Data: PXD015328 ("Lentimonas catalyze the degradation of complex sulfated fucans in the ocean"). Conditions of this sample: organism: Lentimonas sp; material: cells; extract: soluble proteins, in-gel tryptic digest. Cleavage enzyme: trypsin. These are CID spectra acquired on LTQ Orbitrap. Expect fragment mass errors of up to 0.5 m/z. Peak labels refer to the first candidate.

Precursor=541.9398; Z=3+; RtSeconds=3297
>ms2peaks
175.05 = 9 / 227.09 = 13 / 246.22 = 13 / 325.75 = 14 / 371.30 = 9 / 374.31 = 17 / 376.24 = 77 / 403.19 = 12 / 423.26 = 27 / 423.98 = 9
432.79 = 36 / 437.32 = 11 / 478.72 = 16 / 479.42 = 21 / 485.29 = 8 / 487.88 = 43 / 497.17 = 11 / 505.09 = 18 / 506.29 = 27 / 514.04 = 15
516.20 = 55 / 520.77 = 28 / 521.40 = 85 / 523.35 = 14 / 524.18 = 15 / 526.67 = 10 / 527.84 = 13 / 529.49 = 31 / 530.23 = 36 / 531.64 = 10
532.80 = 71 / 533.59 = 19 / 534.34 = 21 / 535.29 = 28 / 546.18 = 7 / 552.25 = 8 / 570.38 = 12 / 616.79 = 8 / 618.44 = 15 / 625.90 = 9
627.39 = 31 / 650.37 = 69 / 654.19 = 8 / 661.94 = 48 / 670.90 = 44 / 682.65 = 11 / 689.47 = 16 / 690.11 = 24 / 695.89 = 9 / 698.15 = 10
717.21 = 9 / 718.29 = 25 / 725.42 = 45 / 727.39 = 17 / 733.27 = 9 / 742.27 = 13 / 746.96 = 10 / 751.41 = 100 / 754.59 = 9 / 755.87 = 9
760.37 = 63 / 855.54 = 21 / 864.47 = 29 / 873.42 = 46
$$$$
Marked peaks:
* 175.05 = y1 +R
* 246.22 = y2 +A
* 374.31 = y3 +Q
* 521.40 = y4 +M(ox)
* 650.37 = y5 +E
* 751.41 = y6 +T
* 376.24 = y6²⁺
* 864.47 = y7 +I
* 432.79 = y7²⁺
* 546.18 = y9²⁺ +PE
* 627.39 = y10²⁺ +Y
* 670.90 = y11²⁺ +S
* 727.39 = y12²⁺ +I
* 755.87 = y13²⁺ +G
* 371.30 = b4
* 534.34 = b5 +Y
* 760.37 = b7 +PE
* 873.42 = b8 +I
* 437.32 = b8²⁺
* 487.88 = b9²⁺ +T
* 552.25 = b10²⁺ +E
* 625.90 = b11²⁺ +M(ox)
* 690.11 = b12²⁺ +Q
* 725.42 = b13²⁺ +A
* 855.54 = b8-H2O
Candidate: LGISYPEITEM(ox)QAR
Estimated probability: 0.99
Modified residues: oxidation on M11
Formula: C70H114N18O24S
Calculated mass: 1622.7974 Da
Precursor mass error: +0.1 ppm
Backbone bonds with an ion: 12 of 13
Precursor neutral mass: 1622.798 Da
Order taken from the database: P6-E7